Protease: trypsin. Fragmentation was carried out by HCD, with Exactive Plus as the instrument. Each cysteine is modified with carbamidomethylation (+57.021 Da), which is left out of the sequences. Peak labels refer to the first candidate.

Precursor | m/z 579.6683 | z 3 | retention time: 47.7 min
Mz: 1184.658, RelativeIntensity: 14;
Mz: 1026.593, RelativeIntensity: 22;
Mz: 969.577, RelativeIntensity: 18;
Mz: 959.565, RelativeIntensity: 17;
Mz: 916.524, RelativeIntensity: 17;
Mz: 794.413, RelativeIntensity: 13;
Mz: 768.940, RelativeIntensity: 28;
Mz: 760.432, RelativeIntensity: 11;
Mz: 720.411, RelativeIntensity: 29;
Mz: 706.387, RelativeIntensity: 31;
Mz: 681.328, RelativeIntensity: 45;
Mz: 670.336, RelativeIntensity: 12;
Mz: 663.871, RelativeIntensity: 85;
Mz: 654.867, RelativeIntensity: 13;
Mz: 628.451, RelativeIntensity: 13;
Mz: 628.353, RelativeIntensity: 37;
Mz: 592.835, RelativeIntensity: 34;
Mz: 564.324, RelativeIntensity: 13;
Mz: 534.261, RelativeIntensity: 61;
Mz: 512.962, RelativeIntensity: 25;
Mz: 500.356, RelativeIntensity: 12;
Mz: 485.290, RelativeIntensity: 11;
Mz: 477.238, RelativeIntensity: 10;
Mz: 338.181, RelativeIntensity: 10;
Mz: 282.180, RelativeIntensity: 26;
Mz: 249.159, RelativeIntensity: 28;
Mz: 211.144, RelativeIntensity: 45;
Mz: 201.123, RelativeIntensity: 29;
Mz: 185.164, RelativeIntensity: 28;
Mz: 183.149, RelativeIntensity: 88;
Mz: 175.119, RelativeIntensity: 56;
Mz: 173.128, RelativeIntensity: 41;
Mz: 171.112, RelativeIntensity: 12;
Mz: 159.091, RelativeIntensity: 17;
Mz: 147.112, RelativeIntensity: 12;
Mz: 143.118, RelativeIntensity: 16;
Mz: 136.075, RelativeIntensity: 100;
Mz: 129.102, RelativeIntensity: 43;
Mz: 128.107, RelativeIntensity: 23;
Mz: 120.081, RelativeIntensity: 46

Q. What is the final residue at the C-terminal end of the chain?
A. Arginine [R].

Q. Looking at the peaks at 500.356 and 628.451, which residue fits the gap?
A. They sit 128.095 apart, and that matches lysine (K) (residue mass 128.095).

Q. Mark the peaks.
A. 175.119 (y1), 500.356 (y4), 628.451 (y5), 969.577 (y8), 485.290 (y8²⁺), 1026.593 (y9), 564.324 (y10²⁺), 1184.658 (y11), 592.835 (y11²⁺), 628.353 (y12²⁺), 663.871 (y13²⁺), 720.411 (y14²⁺), 768.940 (y15²⁺), 512.962 (y15³⁺), 201.123 (b2), 654.867 (y13-H2O²⁺), 760.432 (y15-NH3²⁺), 173.128 (a2), 282.180 (int. PLA)

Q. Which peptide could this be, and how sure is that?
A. VTPLAAGTGPEDKLLVR
Estimated confidence: 99%